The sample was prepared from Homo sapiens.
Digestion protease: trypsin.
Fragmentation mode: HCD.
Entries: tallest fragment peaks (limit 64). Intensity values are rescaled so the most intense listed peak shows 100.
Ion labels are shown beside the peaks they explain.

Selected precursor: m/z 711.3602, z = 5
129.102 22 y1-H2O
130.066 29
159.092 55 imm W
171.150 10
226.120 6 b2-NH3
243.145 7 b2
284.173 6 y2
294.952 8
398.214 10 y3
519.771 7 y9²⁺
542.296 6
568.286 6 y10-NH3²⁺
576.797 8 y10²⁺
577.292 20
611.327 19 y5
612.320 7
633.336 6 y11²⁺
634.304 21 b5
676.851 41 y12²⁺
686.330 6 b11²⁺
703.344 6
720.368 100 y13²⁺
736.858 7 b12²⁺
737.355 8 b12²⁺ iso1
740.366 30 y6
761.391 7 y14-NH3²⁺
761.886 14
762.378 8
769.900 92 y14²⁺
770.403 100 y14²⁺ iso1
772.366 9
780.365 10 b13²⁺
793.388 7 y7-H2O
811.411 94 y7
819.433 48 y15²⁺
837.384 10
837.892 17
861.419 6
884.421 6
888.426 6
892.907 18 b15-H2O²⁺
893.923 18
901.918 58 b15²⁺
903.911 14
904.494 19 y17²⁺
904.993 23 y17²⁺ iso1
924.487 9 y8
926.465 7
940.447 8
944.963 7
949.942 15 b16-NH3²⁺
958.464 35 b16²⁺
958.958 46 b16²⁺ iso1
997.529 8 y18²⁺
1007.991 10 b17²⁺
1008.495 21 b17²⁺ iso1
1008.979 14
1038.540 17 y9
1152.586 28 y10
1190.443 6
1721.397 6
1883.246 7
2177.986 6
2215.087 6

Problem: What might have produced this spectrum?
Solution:
#1 KNPM[Oxidation]FKFETTMTSWGLVVSSINNIAENVNHK (90%)
#2 KNPMFKFETTM[Oxidation]TSWGLVVSSINNIAENVNHK (5%)

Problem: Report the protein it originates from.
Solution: Cobalamin binding intrinsic factor (CBLIF, P27352), residues 353 to 383.

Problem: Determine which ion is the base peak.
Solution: The annotation at m/z 720.368 is y13²⁺, which stands for the last 13 residues (SSINNIAENVNHK), charge 2+.